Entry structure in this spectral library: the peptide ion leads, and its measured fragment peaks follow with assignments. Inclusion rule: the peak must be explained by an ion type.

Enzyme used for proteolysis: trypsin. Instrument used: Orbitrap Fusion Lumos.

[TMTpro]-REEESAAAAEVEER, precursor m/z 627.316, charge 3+
175.1185=68% "y1"
287.1347=14% "y2-NH3"
304.1608=100% "y2"
360.2032=19% "b3²⁺"
424.7244=23% "b4²⁺"
433.2038=11% "y3"
468.2405=16% "b5²⁺"
503.7590=28% "b6²⁺"
532.2717=48% "y4"
539.2772=47% "b7²⁺"
574.7960=61% "b8²⁺"
610.3145=59% "b9²⁺"
661.3118=30% "y5"
674.8348=100% "b10²⁺"
702.3725=18% "b3-NH3"
724.3703=19% "b11²⁺"
724.8699=22% "b11²⁺+i"
732.3502=48% "y6"
788.8879=26% "b12²⁺"
789.3927=31% "b12²⁺+i"
803.3869=50% "y7"
874.4229=36% "y8"
918.4526=7% "b5-NH3"
945.4573=20% "y9"
1032.4926=35% "y10"
1148.5873=8% "b8"
1161.5315=15% "y11"
1290.5765=11% "y12"
1348.6677=9% "b10"
1419.6196=11% "y13"
1420.6312=16% "y13+i"
Assignment confidence: confident

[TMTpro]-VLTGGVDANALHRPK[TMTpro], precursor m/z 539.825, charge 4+
157.0969=2% "internal GV"
159.0760=4% "internal TG"
214.1180=2% "internal GGV"
215.1020=3% "internal VD"
216.0970=6% "internal TGG"
272.1236=4% "internal GVD"
305.2137=8% "tag ion"
329.1452=5% "internal GGVD"
352.7398=6% "y3²⁺"
376.2871=13% "a1"
404.2820=82% "b1"
421.2694=19% "y4²⁺"
442.5908=5% "y9³⁺"
477.8110=18% "y5²⁺"
489.3709=2% "a2"
513.3297=25% "y6²⁺"
517.3658=63% "b2"
548.3718=20% "y2"
561.8381=4% "y7-NH3²⁺"
570.3506=33% "y7²⁺"
605.8693=48% "y8²⁺"
618.4137=19% "b3"
654.8703=12% "y9-NH3²⁺"
663.3826=100% "y9²⁺"
675.4357=15% "b4"
704.4672=6% "y3"
712.9169=11% "y10²⁺"
732.4566=72% "b5"
741.4266=13% "y11²⁺"
769.9382=22% "y12²⁺"
803.5273=2% "a6"
811.9495=3% "y13-NH3²⁺"
820.4611=8% "y13²⁺"
831.5227=5% "b6"
841.5311=4% "y4"
946.5508=5% "b7"
954.6174=2% "y5"
Assignment confidence: confident

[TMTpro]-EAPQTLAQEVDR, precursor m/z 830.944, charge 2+
175.1186=49% "y1"
389.2136=24% "y3"
406.2628=13% "a1"
434.2565=86% "b1"
477.2971=14% "a2"
505.2948=68% "b2"
717.3477=25% "y6"
730.4070=17% "b4"
944.5377=12% "b6"
1015.5742=20% "b7"
1143.6476=12% "b8"
1156.5917=100% "y10"
1227.6364=63% "y11"
1486.7520=23% "b11"
1487.7429=24% "b11+i"
1488.7405=26% "b11+2i"
Assignment confidence: confident